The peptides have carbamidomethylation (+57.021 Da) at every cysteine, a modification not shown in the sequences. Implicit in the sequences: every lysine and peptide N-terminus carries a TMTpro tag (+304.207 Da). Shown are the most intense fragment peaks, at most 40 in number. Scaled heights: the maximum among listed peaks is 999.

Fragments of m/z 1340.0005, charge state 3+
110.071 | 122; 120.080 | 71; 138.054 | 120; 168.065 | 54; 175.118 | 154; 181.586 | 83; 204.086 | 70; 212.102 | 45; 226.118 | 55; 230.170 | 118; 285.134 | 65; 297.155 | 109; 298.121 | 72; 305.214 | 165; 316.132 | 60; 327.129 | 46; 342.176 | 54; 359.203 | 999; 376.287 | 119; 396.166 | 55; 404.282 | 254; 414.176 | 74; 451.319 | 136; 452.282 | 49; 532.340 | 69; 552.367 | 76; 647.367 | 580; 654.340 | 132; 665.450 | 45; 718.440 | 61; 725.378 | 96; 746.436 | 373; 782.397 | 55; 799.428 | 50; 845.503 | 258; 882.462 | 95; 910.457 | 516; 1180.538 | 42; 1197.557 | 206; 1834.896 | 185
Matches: {"FSDAGQPMSFVLEFHFEPNDYFTNEVLTK": "highly likely"}
Modifications: only the fixed ones
Monoisotopic mass: 4016.9792 Da
Bond coverage: 8 of 28
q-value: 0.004
Protein's organism: Mus musculus
Measured neutral mass: 4016.980 Da
Assigned peaks: 110.071 [H immonium], 120.080 [F immonium], 298.121 [internal-PMS-H2O], 305.214 [cleaved tag], 316.132 [internal-PMS], 327.129 [internal-PND], 396.166 [internal-EFH-H2O], 414.176 [internal-EFH], 451.319 [y1], 452.282 [b1], 552.367 [y2], 654.340 [b3], 665.450 [y3], 725.378 [b4], 782.397 [b5], 882.462 [a6], 910.457 [b6]

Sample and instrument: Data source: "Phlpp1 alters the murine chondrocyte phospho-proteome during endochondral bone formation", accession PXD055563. The origin of the sample is Mus musculus. Sample conditions: material: chondrocytes; extract: total protein (unenriched); fraction: 10. Peptides were generated by digestion with trypsin. The mass spectrometer was Orbitrap Fusion Lumos.